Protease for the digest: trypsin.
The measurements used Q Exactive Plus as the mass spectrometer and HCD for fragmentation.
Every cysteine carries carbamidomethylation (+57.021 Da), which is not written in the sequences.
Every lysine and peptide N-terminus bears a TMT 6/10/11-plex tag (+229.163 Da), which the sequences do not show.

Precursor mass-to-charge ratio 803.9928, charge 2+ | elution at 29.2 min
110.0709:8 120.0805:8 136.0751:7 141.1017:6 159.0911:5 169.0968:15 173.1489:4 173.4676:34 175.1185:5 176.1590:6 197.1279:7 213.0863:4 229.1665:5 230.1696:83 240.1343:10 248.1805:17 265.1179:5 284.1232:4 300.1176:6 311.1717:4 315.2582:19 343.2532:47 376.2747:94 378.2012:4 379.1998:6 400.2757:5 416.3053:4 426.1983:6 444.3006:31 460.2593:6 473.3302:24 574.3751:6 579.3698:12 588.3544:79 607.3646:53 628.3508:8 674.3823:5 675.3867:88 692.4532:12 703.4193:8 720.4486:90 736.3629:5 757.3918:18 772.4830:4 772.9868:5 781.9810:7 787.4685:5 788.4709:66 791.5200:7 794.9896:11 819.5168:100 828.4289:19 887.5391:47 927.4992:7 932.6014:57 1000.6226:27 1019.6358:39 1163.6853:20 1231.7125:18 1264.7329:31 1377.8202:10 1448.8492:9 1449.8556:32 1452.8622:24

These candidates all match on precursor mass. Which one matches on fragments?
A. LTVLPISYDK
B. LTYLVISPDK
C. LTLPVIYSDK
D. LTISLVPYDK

B, namely LTYLVISPDK. Matching b and y ions: 6 for A, 16 for B, 6 for C and 6 for D.

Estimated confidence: near certain
Fragment matches:
immonium Y: 136.0751
int PD: 213.0863
intact tag: 230.1696
int TY: 265.1179
int SPD: 300.1176
a1: 315.2582
b1: 343.2532
y1: 376.2747
int TYL: 378.2012
a2: 416.3053
b2: 444.3006
a3: 579.3698
y3: 588.3544
b3: 607.3646
y4: 675.3867
a4: 692.4532
b4: 720.4486
y5: 788.4709
a5: 791.5200
p-H2O²⁺: 794.9896
b5: 819.5168
y6: 887.5391
b6: 932.6014
y7: 1000.6226
b7: 1019.6358
y8: 1163.6853
b9: 1231.7125
y9: 1264.7329